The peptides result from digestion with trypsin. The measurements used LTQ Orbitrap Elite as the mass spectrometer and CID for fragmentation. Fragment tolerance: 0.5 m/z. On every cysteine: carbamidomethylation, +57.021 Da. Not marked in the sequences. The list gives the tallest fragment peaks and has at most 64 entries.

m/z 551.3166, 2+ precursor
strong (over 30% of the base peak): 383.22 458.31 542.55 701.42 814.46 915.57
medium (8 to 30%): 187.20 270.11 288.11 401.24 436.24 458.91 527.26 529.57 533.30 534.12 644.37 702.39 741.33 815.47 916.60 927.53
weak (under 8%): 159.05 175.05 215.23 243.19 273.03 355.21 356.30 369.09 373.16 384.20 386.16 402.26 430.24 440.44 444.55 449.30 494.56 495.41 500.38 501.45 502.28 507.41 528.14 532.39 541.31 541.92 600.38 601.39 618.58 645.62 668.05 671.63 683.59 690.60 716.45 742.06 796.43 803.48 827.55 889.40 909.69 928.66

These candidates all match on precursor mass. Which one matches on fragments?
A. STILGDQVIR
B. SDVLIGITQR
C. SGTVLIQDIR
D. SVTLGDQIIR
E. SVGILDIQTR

D

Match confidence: 99%
Matched peaks: 159.05 a2 | 175.05 y1 | 187.20 b2 | 270.11 b3-H2O | 288.11 b3 or y2 | 383.22 b4-H2O or y3-H2O | 401.24 b4 or y3 | 430.24 a5 | 458.31 b5 | 542.55 prec-H2O^2 | 644.37 y5 | 701.42 y6 | 702.39 y6 13C | 814.46 y7 | 815.47 y7 13C | 915.57 y8 | 916.60 y8 13C | 927.53 b9 | 928.66 b9 13C